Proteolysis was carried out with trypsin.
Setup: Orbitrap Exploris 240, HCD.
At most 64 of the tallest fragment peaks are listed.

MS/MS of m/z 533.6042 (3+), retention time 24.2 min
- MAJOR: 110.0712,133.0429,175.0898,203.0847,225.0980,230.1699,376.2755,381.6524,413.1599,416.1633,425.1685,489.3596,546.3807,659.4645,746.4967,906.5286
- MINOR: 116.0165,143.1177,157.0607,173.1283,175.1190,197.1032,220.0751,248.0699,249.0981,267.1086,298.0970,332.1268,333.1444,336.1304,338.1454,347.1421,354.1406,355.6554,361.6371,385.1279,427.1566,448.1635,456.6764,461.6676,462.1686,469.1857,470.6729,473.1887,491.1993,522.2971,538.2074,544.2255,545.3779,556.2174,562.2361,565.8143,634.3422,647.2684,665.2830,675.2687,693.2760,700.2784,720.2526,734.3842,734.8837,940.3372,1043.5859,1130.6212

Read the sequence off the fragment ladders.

The precursor at m/z 533.6042, charge 3+, has a neutral mass of 1597.791 Da.

Starting from water plus a proton (19.018), the y series reads from the C-terminus:
y1 376.2755: +357.2577 = K(+229.16)
y2 489.3596: +113.0841 = L/I
y3 546.3807: +57.0211 = G
y4 659.4645: +113.0838 = L/I
y5 746.4967: +87.0322 = S
y6 906.5286: +160.0319 = C(+57.02)
y7 1043.5859: +137.0573 = H
y8 1130.6212: +87.0353 = S
Delta (MH+ - last y): 468.18 = a gap (residues unknown)

We read the b series from the N-terminus, starting from a proton (1.007):
b2 203.0847: +202.0774 = a gap, perhaps A + M, or D + S, or T + T
b3 332.1268: +129.0421 = E
b4 469.1857: +137.0589 = H
b5 556.2174: +87.0317 = S
b6 693.2760: +137.0586 = H
b8 940.3372: +247.0612 = a gap, perhaps C(+57.02) + S

The steps fix <202.0774>EHSHC[+57.0215]SLGLK[+229.1629], where a mass stands for residues that they leave open. Each L may be isoleucine.

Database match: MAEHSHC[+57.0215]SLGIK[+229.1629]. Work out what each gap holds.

202.0774: MA, 202.078 by calculation
Peptide mass: 1597.791 Da (calculated).

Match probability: 99%
Assignments:
110.0712: H immonium
133.0429: C(cam) immonium
175.0898: a2
197.1032: int(HS-CO)
203.0847: b2
220.0751: int(C[+57.0215]S-CO)
225.0980: int(HS)
230.1699: cleaved tag
248.0699: int(C[+57.0215]S)
249.0981: int(EH-H2O)
267.1086: int(EH)
298.0970: int(HC[+57.0215])
332.1268: b3
336.1304: int(EHS-H2O)
338.1454: int(AEH)
347.1421: b6²⁺
354.1406: int(EHS)
376.2755: y1
385.1279: int(SHC[+57.0215])
427.1566: b7²⁺
461.6676: b8-H2O²⁺
469.1857: b4
470.6729: b8²⁺
489.3596: y2
491.1993: int(EHSH)
522.2971: y7²⁺
538.2074: b5-H2O
546.3807: y3
556.2174: b5
565.8143: y8²⁺
634.3422: y9²⁺
659.4645: y4
665.2830: a6
675.2687: b6-H2O
693.2760: b6
734.3842: y11²⁺
734.8837: y11²⁺ iso1
746.4967: y5
906.5286: y6
940.3372: b8
1043.5859: y7
1130.6212: y8